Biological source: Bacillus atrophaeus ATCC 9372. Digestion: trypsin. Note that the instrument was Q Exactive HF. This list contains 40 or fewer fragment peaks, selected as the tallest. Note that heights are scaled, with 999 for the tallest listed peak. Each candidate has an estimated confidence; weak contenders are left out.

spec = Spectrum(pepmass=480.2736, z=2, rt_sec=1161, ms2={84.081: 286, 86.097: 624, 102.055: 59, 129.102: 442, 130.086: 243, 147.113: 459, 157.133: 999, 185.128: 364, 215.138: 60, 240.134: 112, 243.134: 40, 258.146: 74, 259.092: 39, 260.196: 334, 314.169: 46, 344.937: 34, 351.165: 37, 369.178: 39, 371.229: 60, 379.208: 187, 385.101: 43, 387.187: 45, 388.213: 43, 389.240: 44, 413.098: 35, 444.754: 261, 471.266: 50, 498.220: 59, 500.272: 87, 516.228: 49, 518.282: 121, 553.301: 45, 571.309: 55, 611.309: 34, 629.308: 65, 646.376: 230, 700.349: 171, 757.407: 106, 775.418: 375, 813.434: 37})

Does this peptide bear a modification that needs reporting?
The answer is no.

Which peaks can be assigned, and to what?
y1 +K 147.113
y2 +I 260.196
y3 +E 389.240
y4 +E 518.282
y5 +K 646.376
y6 +E 775.418
y6++ 388.213
y7++ +L 444.754
b2 +AL 185.128
b3 +E 314.169
b5 +KE 571.309
b6 +E 700.349
b7 +I 813.434
y1-H2O 129.102
y1-NH3 130.086
y3-H2O 371.229
y4-H2O 500.272
y6-H2O 757.407
y6-H2O++ 379.208
b5-H2O 553.301
a2 157.133
parent-H2O++ 471.266
int(LE-CO) 215.138
int(EK-H2O) 240.134
int(LE) 243.134
int(EK) 258.146
int(EE) 259.092
int(EKE-H2O) 369.178
int(EKE) 387.187
int(EKEE) 516.228
imm. K-NH3 84.081
imm. L/I 86.097
imm. E 102.055

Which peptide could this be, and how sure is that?
  ALEKEEIK (99%)

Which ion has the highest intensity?
m/z 157.133 is a2: the first 2 residues (AL), charge 1+, minus CO.